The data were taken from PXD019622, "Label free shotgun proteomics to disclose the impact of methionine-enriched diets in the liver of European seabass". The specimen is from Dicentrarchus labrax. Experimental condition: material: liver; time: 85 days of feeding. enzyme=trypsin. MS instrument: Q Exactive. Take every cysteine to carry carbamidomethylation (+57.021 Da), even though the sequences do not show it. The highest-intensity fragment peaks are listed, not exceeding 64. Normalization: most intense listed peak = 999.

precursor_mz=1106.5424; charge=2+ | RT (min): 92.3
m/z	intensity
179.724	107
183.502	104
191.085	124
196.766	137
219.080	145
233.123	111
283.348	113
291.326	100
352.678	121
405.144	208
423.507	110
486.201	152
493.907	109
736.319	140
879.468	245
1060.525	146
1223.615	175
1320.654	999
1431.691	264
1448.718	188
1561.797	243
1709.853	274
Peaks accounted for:
879.47 → y7
1223.62 → y10
1320.65 → y11
1448.72 → y12
1561.80 → y13
219.08 → b2
405.14 → b4
1431.69 → y12-NH3
486.20 → b5-H2O
191.09 → a2
Shortlist:
1. SMEGVFIQPSQEPLRHDEL	0.90
Mods: none | Elemental formula: C96H150N26O32S | Theoretical neutral mass: 2211.0630 Da | Precursor error: +3.3 ppm | Share of listed intensity explained: 64% | Backbone bonds with an ion: 7 of 18 | Protein match: MIR domain-containing protein (sdf2l1, A0A8C4IP12) | Taxon: Dicentrarchus labrax | Measured neutral mass: 2211.070 Da | Order not fixed by the main ion series: S1-M2, E3-G4, V5-F6, S10-E12, P13-L19